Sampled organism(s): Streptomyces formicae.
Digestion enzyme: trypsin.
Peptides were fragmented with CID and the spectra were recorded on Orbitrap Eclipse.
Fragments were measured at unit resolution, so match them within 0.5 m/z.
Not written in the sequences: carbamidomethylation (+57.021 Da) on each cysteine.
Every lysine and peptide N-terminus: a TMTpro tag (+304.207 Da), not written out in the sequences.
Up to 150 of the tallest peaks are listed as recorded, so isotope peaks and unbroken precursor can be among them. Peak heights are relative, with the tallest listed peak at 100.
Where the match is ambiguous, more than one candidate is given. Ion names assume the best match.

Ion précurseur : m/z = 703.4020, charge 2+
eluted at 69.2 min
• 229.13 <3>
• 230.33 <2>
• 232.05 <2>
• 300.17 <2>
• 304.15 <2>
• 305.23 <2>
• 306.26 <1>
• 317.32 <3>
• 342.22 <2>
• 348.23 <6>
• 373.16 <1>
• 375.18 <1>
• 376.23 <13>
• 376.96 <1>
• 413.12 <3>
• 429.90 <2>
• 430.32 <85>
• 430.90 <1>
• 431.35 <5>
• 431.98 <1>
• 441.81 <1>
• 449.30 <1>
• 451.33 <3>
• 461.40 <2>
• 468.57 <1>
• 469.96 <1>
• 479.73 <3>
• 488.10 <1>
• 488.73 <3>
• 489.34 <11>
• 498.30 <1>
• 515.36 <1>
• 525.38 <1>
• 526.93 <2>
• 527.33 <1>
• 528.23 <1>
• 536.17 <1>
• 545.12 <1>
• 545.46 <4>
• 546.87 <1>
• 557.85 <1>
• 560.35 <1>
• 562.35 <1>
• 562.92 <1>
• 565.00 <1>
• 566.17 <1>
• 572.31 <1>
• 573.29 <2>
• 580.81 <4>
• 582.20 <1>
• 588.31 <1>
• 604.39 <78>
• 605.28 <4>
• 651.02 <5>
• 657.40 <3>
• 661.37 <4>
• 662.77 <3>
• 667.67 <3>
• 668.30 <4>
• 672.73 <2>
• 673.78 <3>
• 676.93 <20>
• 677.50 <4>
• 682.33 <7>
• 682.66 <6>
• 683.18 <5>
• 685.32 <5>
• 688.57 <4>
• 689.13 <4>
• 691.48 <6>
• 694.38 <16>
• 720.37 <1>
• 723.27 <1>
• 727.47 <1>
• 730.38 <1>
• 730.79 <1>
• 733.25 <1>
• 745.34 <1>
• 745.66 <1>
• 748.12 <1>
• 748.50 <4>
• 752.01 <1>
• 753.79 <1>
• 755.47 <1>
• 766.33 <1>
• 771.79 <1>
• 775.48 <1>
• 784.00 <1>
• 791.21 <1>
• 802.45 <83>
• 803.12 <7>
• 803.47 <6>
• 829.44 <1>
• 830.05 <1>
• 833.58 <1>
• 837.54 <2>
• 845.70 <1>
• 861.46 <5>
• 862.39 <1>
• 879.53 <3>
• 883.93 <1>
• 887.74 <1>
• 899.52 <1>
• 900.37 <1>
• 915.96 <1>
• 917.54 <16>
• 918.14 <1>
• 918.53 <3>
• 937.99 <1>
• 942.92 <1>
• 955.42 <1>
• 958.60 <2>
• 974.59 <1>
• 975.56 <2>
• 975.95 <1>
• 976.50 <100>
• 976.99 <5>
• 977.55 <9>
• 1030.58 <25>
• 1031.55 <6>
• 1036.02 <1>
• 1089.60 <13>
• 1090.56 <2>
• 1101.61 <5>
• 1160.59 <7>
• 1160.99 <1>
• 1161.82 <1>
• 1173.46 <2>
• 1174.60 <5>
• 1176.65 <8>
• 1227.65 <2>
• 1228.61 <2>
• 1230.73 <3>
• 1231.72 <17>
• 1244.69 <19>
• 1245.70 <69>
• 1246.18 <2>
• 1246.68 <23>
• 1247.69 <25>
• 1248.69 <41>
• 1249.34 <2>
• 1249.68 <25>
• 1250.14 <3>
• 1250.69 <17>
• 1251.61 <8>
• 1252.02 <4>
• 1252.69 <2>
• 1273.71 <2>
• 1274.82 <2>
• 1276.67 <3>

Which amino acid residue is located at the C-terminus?
Arginine, R.

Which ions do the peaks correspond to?
| m/z | ion |
|---|---|
| 317.32 | y3 |
| 430.32 | y4 |
| 802.45 | y8 |
| 917.54 | y9 |
| 1030.58 | y10 |
| 376.23 | b1 |
| 489.34 | b2 |
| 604.39 | b3 |
| 661.37 | b4 |
| 748.50 | b5 |
| 861.46 | b6 |
| 976.50 | b7 |
| 1089.60 | b8 |
| 1160.59 | b9 |
| 1231.72 | b10 |
| 229.13 | y2-NH3 |
| 348.23 | a1 |
| 461.40 | a2 |
| 694.38 | precursor-H2O^2 |
| 605.28 | b3 iso1 |
| 862.39 | b6 iso1 |
| 1031.55 | y10 iso1 |
| 1090.56 | b8 iso1 |

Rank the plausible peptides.
ALDGSLDIAAR (confidence 0.99)

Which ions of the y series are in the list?
y3, y4, y8, y9 and y10.

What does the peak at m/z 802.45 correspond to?
Assignment for m/z 802.45: y8, i.e. the last 8 residues (GSLDIAAR), charge 1+.

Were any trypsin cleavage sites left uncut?
No missed sites.